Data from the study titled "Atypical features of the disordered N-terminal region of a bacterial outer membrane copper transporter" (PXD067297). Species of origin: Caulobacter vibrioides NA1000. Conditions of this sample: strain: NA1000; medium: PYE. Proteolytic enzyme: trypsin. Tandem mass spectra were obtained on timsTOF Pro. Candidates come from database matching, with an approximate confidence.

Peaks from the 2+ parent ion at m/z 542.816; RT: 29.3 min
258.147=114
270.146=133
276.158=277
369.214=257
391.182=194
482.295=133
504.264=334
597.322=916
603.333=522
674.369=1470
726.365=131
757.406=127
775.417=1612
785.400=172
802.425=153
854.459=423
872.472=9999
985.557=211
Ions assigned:
276.158  y2+
391.182  y3+
504.264  y4+
603.333  y5+
674.369  y6+
775.417  y7+
872.472  y8+
985.557  y9+
482.295  b5+
258.147  y2-H2O+
757.406  y7-H2O+
854.459  y8-H2O+
270.146  internal PTA
369.214  internal PTAV
597.322  internal PTAVLD
Sequence: VIPTAVLDEK, high, 99%
Mods: none | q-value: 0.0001